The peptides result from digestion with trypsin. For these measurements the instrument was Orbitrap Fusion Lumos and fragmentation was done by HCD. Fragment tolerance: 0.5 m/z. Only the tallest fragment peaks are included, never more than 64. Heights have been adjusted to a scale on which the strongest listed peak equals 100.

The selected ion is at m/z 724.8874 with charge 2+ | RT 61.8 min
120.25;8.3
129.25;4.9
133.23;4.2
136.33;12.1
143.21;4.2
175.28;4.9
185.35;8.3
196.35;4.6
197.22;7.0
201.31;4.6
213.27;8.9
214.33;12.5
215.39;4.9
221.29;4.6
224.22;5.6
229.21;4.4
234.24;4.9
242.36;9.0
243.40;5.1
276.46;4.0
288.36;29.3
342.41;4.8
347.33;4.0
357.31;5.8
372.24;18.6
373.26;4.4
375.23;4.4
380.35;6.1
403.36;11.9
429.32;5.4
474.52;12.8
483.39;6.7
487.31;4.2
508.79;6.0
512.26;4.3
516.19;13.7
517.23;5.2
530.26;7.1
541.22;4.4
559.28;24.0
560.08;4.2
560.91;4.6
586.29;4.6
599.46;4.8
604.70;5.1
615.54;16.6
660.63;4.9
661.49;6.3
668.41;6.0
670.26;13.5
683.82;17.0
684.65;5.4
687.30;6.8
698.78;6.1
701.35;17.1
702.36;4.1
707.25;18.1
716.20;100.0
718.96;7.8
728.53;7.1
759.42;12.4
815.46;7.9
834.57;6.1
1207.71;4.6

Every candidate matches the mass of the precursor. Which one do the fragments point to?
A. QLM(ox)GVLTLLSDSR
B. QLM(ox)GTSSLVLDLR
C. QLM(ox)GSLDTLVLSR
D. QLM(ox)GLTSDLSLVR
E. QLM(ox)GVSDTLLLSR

Answer: B
Matched b and y fragment ions: 6 for A, 12 for B, 7 for C, 8 for D and 7 for E.

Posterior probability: 90%
Fragment assignments:
716.20 parent-H2O++
288.36 y2+
372.24 b3-NH3+
615.54 y5+
516.19 y4+
214.33 a2+
403.36 y3+
242.36 b2+
530.26 b5-NH3+
728.53 y6+
834.57 b8+
224.22 b2-H2O+
429.32 b4-NH3+
517.23 y4+ isotope
175.28 y1+
1207.71 y11+
373.26 b3-NH3+ isotope